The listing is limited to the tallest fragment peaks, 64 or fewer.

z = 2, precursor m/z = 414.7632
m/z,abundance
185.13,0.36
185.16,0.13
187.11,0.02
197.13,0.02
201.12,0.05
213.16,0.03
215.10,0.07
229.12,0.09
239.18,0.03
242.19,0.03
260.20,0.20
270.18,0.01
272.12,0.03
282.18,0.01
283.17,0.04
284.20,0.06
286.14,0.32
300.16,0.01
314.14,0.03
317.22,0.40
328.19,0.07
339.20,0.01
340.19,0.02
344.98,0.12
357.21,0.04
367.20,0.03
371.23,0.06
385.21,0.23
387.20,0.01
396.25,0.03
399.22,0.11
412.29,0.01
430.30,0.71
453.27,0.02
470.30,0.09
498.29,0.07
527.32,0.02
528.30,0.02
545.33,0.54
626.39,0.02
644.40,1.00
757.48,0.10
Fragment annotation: 260.20 is y2 +LK, 317.22 is y3 +G, 430.30 is y4 +L, 545.33 is y5 +D, 644.40 is y6 +V, 757.48 is y7 +L, 185.13 is b2 +AL, 284.20 is b3 +V, 399.22 is b4 +D, 242.19 is y2-H2O, 412.29 is y4-H2O, 527.32 is y5-H2O, 528.30 is y5-NH3, 626.39 is y6-H2O, 371.23 is a4, 185.16 is int. LV-CO, 187.11 is int. VD-CO, 201.12 is int. DL-CO, 213.16 is int. LV, 215.10 is int. VD, 229.12 is int. DL, 286.14 is int. DLG, 328.19 is int. LVD, 385.21 is int. VDLG
Rank 1: ALVDLGLK, secure, 99%
Formula: C38H69N9O11; Intensity explained: 88%; Backbone bonds with an ion: 6 of 7; Observed mass: 827.512 Da; Residues whose order the peaks leave open: L7-K8

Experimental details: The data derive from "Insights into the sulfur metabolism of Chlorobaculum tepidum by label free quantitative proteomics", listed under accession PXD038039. Organism of origin: Chlorobaculum tepidum TLS. Conditions of this sample: material: extracellular sulfur globules; time: 20 hours post incubation. Peptides were generated by digestion with trypsin. Fragmentation by HCD.